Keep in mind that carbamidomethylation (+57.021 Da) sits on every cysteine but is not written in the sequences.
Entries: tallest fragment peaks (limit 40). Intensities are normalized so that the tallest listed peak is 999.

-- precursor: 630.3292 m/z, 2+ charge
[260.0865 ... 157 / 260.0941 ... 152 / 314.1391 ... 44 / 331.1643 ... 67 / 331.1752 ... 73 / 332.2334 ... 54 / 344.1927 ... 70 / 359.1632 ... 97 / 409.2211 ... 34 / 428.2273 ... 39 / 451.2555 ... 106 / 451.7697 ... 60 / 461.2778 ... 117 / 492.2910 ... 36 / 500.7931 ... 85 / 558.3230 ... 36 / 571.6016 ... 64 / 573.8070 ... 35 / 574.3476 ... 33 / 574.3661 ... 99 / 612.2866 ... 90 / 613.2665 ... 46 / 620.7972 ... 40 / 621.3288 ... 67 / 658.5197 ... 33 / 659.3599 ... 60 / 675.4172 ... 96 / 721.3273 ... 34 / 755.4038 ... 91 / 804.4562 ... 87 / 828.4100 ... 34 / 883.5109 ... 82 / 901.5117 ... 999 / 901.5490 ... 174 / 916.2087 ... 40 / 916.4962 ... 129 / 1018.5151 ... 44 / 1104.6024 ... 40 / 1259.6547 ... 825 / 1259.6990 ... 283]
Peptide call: SGDVPETIEGKK
Estimated confidence: 99%
Elemental formula: C53H90N14O21
Monoisotopic mass: 1258.6405 Da
Matched intensity: 43%
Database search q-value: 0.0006
Protein: Chaperone protein ClpC1, chloroplastic (CLPC1, Q9FI56)
Location: 321-332
Species: Arabidopsis thaliana
Precursor neutral mass: 1258.644 Da
Order taken from the database: S1-D3, G10-K12
Peak assignments: {"b3": 260.0941, "a4": 331.1643, "y3": 332.2334, "b4": 359.1632, "y8^2+": 451.2555, "y4": 461.2778, "y9^2+": 500.7931, "y5": 574.3661, "precursor-18^2+": 621.3288, "y6": 675.4172, "y7": 804.4562, "y8": 901.5117}

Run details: Species: Arabidopsis thaliana. Experimental condition: material: seedlings; time: 10 days; extract: anti-GFP immunoprecipitation. Digestion was done with trypsin. Instrument: timsTOF Pro (fragmentation by CID).